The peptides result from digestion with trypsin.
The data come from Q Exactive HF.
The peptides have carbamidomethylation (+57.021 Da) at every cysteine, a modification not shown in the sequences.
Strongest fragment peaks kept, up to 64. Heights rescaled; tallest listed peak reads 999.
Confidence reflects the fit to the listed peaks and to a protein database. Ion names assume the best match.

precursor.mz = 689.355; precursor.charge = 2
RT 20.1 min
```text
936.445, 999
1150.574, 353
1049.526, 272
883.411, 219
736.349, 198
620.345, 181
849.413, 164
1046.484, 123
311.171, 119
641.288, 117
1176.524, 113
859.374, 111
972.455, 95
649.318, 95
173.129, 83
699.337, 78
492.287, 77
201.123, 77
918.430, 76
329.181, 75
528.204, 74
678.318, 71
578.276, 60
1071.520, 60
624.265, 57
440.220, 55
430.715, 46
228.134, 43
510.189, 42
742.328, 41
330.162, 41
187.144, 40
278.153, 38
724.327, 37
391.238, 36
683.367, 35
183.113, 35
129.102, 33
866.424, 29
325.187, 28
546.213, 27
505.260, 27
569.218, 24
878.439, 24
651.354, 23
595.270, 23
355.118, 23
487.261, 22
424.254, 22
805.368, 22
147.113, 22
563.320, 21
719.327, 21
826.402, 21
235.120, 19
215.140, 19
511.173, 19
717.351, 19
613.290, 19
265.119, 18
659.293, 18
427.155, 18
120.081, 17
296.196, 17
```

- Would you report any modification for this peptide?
  No, there is none to report.

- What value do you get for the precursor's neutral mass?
  From (m/z − 1.00728) × 2 we get 1376.695 Da.

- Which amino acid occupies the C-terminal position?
  Lysine, symbol K.

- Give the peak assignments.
  147.113  y1 +K
278.153  y2 +M
391.238  y3 +I
492.287  y4 +T
563.320  y5 +A
620.345  y6 +G
849.413  y8 +ND
936.445  y9 +S
1049.526  y10 +I
1150.574  y11 +T
228.134  b3 +GAV
329.181  b4 +T
129.102  y1-H2O
717.351  y7-H2O
918.430  y9-H2O
311.171  b4-H2O
424.254  b5-H2O
173.129  internal VT-CO
183.113  internal VT-H2O
187.144  internal TI-CO
201.123  internal VT
215.140  internal TI

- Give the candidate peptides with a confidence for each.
  GAVTISNDGATIMK
Confidence: firm, 99%

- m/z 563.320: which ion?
  The peak at m/z 563.320 is the ion y5, which here means the last 5 residues (ATIMK), charge 1+.

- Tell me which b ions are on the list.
  b3 and b4.